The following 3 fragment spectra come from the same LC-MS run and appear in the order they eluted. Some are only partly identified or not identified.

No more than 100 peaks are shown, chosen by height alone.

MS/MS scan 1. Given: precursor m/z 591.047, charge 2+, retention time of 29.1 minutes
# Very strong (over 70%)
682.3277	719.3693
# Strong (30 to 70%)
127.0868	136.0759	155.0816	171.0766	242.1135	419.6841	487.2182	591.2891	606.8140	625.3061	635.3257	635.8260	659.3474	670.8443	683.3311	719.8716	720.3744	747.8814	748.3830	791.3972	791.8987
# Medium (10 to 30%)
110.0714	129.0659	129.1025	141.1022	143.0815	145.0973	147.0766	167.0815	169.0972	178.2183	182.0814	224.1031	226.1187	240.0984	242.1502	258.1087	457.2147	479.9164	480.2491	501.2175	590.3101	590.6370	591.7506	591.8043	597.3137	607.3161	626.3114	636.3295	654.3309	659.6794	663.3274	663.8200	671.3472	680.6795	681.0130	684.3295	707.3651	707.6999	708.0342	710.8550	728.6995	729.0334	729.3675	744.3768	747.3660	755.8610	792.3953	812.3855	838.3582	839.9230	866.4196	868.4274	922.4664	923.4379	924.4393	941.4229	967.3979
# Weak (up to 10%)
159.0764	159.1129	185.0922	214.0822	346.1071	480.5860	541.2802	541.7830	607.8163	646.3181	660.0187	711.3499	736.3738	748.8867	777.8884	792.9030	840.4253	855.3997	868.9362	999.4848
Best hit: no confident match
Measured neutral mass: 1180.079 Da

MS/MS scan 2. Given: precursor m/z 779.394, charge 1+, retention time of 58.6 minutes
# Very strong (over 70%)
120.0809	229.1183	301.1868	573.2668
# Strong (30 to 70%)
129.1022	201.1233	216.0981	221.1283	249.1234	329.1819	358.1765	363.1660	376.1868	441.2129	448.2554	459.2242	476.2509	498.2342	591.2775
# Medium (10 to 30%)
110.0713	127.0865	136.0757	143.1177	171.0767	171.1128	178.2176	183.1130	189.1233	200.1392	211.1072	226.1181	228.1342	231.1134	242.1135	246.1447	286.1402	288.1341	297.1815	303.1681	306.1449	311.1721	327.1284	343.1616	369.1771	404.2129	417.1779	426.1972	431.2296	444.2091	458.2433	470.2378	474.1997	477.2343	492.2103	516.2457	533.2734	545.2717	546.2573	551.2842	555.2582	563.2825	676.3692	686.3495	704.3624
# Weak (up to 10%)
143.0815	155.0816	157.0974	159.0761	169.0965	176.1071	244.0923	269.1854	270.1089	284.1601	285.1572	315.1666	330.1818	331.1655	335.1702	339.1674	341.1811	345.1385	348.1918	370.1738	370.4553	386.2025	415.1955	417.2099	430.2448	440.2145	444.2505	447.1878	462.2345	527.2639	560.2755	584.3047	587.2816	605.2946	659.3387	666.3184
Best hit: EVFTGGIG - 95%
PTMs: none; Calculated mass: 778.3861 Da; Cleavages seen: 6 of 7; Measured neutral mass: 778.387 Da
Assigned peaks: Imm-F at 120.08, y2-H2O+ at 171.11, y2+ at 189.12, a2+ at 201.12, int(TGG) at 216.10, y3-H2O+ at 228.13, b2+ at 229.12, y3+ at 246.14, y4-H2O+ at 285.16, int(FTG-H2O) at 288.13, y4+ at 303.17, int(FTG) at 306.14, int(TGGI) at 329.18, int(TGGI) M+1 at 330.18, a3+ at 348.19, int(FTGG) at 363.17, b3+ at 376.19, y5-H2O+ at 386.20, y5+ at 404.21, b4-H2O+ at 459.22, b4+ at 477.23, b5-H2O+ at 516.25, y6-H2O+ at 533.27, y6+ at 551.28, a6+ at 563.28, b6-H2O+ at 573.27, b6+ at 591.28, a7+ at 676.37, b7-H2O+ at 686.35, b7+ at 704.36

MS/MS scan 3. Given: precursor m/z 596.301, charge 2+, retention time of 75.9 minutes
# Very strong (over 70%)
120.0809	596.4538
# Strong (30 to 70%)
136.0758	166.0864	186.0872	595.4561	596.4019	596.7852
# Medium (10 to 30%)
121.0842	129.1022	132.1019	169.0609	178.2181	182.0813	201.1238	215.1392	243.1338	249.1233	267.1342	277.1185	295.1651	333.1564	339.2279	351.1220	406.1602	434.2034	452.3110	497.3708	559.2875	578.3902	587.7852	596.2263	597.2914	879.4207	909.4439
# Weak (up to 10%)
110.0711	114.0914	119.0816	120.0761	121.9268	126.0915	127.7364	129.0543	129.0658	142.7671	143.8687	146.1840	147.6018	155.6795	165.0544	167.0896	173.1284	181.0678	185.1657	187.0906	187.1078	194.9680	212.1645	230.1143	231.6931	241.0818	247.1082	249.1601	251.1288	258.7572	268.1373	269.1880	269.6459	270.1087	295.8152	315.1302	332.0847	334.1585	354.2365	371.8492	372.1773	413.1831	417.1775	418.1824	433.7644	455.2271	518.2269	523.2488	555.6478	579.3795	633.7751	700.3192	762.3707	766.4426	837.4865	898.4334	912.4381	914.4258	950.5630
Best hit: not identified
Measured neutral mass: 1190.587 Da

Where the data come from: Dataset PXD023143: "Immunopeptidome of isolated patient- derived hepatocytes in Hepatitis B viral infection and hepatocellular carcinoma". The sample originates from Homo sapiens. Recorded for this sample: extract: HLA-I bound peptides (immunoprecipitation). No protease digestion was performed before the peptides were measured. Acquired on Orbitrap Fusion Lumos with HCD.